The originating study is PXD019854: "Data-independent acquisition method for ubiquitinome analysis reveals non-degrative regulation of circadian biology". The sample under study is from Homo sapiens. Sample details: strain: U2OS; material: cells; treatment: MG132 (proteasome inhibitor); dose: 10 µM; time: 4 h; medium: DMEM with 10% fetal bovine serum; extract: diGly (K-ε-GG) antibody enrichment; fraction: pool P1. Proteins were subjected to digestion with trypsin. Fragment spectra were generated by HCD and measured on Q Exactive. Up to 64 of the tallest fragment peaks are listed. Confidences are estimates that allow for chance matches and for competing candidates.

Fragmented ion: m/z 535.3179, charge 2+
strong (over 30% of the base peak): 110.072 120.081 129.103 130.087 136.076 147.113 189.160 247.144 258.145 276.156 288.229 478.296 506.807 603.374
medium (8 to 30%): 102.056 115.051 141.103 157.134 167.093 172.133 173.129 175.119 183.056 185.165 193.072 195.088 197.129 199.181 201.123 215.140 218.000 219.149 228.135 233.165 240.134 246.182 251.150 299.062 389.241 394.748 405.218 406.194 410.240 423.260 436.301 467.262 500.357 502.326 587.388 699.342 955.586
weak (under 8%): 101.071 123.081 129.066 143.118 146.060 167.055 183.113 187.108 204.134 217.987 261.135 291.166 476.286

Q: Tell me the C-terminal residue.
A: Lysine, K.

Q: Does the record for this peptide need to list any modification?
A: Yes. To report: cyclisation to pyroglutamate on the N-terminus and a diglycine remnant of ubiquitin on K3.

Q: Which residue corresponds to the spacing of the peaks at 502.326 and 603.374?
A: The residue matching the gap of 101.048 is threonine (T), residue mass 101.048.

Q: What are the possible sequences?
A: (-17.03)-QIK(+114.04)TLIEK 99%

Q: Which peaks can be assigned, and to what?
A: 129.103 y(1)-H2O, 147.113 y(1), 130.087 y(1)-NH3, 258.145 y(2)-H2O, 276.156 y(2), 603.374 y(5), 197.129 a(2), 389.241 y(3), 502.326 y(4), 102.056 E immonium, 467.262 b(3), 423.260 y(6)²⁺, 101.071 Q immonium

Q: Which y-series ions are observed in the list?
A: y1, y2, y3, y4, y5 and y6.